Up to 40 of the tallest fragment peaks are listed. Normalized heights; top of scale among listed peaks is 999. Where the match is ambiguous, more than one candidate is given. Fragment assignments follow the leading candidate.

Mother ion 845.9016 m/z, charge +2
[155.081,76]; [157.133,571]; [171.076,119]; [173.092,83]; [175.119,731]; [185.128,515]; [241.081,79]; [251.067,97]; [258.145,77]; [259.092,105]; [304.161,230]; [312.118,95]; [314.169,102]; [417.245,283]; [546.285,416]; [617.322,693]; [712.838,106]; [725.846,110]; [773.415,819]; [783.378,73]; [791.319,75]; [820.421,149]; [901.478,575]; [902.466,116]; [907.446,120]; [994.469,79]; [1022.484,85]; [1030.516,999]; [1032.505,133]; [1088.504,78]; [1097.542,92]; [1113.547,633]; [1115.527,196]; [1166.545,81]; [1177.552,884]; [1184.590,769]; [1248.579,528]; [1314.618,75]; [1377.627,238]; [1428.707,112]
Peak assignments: y1 +R (175.12); y2 +E (304.16); y3 +L (417.25); y4 +E (546.29); y5 +A (617.32); y6 +K(+27.99) (773.42); y7 +Q (901.48); y8 +E (1030.52); y9 +M(+15.99) (1177.55); y10 +A (1248.58); y11 +E (1377.63); b2 +AL (185.13); b3 +E (314.17); y9-CH4SO (1113.55); y10-CH4SO (1184.59); a2 (157.13); EE-H2O internal (241.08); EE internal (259.09)
Top candidate: ALEEAM(+15.99)EQK(+27.99)AELER [fairly confident]
Modifications: oxidation on M6 and formylation on K9
Formula: C69H115N19O28S
Calculated mass: 1689.7880 Da
Bonds covered: 12 of 13
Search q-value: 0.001
Species: Homo sapiens
Measured neutral mass: 1689.789 Da
Order taken from the database: A1-L2

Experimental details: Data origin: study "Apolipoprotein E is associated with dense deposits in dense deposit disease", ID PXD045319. Sampled organism(s): Homo sapiens. Sample details: material: laser-microdissected glomeruli (FFPE kidney biopsy); clinical group: dense deposit disease. Enzyme: trypsin.